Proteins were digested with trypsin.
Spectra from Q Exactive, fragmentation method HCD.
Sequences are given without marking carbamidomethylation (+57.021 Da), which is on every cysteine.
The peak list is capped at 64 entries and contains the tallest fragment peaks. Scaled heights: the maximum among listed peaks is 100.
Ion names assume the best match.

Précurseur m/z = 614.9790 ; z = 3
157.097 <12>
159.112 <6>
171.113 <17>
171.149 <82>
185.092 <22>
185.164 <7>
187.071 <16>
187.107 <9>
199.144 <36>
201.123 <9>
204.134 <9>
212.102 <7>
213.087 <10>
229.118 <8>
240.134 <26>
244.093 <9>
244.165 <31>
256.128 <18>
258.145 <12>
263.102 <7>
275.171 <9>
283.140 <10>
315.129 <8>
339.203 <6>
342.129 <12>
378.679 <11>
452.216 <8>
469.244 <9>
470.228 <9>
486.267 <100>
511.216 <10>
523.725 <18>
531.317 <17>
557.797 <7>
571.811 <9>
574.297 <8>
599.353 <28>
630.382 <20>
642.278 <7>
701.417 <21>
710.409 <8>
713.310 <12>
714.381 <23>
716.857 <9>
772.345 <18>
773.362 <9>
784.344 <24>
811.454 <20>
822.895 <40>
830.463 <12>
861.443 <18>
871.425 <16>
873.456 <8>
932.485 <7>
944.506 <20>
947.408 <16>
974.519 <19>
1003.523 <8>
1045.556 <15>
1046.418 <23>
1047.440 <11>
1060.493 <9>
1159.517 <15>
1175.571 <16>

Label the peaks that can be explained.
{"204.134": "y2", "275.171": "y3", "486.267": "y5", "599.353": "y6", "714.381": "y7", "861.443": "y8", "932.485": "y9", "1003.523": "y10", "1175.571": "y12", "716.857": "y14 2+", "822.895": "y16 2+", "199.144": "b2", "187.107": "y2-NH3", "258.145": "y3-NH3", "469.244": "y5-NH3", "171.149": "a2", "244.093": "int. GDA", "283.140": "int. PNA", "315.129": "int. GDAA", "342.129": "int. PDE", "470.228": "int. PDEK", "642.278": "int. PDEKGD"}

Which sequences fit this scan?
VVPDEKGDAAFDIPNAGK
Conf.: 99%

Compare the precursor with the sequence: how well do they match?
Using the theoretical m/z of 614.9793, one obtains an error of -0.4 ppm.

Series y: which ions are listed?
y2, y3, y5, y6, y7, y8, y9, y10, y12, y14 and y16.

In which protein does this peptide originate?
Chaperone protein DnaK (dnaK, O67118), residues 95 to 112.

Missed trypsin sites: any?
n = 1; after K6.